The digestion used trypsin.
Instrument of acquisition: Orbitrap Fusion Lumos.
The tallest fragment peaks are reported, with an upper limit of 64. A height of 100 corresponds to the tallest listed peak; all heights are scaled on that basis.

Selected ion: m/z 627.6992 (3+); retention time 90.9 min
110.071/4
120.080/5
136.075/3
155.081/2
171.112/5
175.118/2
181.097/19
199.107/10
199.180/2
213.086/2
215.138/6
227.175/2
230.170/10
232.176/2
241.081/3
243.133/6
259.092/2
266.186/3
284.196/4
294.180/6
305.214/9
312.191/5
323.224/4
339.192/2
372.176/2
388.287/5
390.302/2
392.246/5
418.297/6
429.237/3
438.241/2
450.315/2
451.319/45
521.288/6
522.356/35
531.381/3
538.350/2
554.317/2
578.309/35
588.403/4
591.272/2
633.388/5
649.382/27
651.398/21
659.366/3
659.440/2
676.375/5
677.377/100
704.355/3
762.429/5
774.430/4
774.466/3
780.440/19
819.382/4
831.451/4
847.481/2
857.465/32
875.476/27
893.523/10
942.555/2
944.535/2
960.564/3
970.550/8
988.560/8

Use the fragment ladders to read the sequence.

A neutral mass of 1880.076 Da follows from the precursor at m/z 627.6992 with charge 3+.

y ions read from the C-terminal end; the starting point is water plus a proton (19.018):
y1 451.319: +432.301 = K(+304.21)
y2 522.356: +71.037 = A
y3 651.398: +129.042 = E
y4 780.440: +129.042 = E
y5 893.523: +113.083 = L/I
The gap from the last y ion to the whole peptide (MH+) is 987.56, which corresponds to unidentified residues

With a proton (1.007) as the starting point, the b ladder from the N-terminus reads:
b1 392.246: +391.239 = S with the terminal +304.21
b2 521.288: +129.042 = E
b3 578.309: +57.021 = G
b4 677.377: +99.068 = V
b5 774.430: +97.053 = P
b6 875.476: +101.046 = T
b7 988.560: +113.084 = L/I

So the match is (+304.21)-SEGVPTILEEAK(+304.21), and its mass works out to 1880.075 Da. Note that the steps do not separate L from I.

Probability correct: 99%
Peaks accounted for: {"b(4)": 677.377, "y(1)": 451.319, "b(3)": 578.309, "y(2)": 522.356, "b(6)-H2O": 857.465, "a(4)": 649.382, "b(6)": 875.476, "y(3)": 651.398, "internal-PT-H2O": 181.097, "y(4)": 780.440, "y(5)": 893.523, "internal-PT": 199.107, "tag ion": 305.214, "b(7)-H2O": 970.550, "b(7)": 988.560, "internal-PTI-H2O": 294.180, "internal-LE": 243.133, "internal-TI": 215.138, "b(2)": 521.288, "internal-PT-CO": 171.112, "y(3)-H2O": 633.388, "y(4)-H2O": 762.429, "b(1)": 392.246, "internal-PTI": 312.191, "b(5)": 774.430, "internal-EE-H2O": 241.081, "b(4)-H2O": 659.366, "a(7)": 960.564, "internal-PTILE": 554.317, "internal-EE": 259.092, "internal-IL": 227.175, "internal-IL-CO": 199.180, "a(6)": 847.481, "internal-LEE": 372.176}